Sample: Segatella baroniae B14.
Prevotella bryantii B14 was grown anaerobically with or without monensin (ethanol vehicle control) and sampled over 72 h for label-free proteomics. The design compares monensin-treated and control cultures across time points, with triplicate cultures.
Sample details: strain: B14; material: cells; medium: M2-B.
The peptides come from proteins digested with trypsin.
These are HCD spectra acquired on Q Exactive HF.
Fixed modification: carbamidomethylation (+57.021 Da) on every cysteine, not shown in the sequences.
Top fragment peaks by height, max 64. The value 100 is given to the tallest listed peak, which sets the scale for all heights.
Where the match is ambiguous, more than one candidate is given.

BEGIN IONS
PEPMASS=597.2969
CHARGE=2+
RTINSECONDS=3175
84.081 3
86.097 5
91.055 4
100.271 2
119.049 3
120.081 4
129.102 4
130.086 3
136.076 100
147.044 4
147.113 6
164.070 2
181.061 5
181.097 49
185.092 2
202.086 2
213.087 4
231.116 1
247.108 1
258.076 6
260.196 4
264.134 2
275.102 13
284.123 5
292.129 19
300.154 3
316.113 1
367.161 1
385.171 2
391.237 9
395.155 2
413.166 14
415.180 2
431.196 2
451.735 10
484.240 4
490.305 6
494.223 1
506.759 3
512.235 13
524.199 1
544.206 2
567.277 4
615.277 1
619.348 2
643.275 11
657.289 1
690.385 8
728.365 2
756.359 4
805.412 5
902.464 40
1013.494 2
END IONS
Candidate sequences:
  YQPDAEVMLK	0.99
Mods: none
Calculated monoisotopic mass: 1192.5798 Da
Precursor error: -0.5 ppm
Matched intensity: 74%
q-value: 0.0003
Organism: Segatella baroniae
Neutral mass: 1192.579 Da
Matched peaks: 136.076 -> imm. Y, 902.464 -> y8, 292.129 -> b2, 413.166 -> int. PDAE, 275.102 -> b2-NH3, 512.235 -> int. PDAEV, 643.275 -> int. PDAEVM, 451.735 -> y8 2+, 391.237 -> y3, 690.385 -> y6, 490.305 -> y4, 147.113 -> y1, 805.412 -> y7, 86.097 -> imm. L/I, 284.123 -> int. PDA, 129.102 -> y1-H2O, 260.196 -> y2, 213.087 -> int. PD, 84.081 -> imm. K-NH3, 506.759 -> y9-H2O 2+, 130.086 -> y1-NH3, 300.154 -> int. AEV, 264.134 -> a2, 619.348 -> y5, 1013.494 -> y9-NH3, 185.092 -> int. PD-CO, 415.180 -> int. DAEV, 431.196 -> int. AEVM, 231.116 -> int. VM, 316.113 -> int. DAE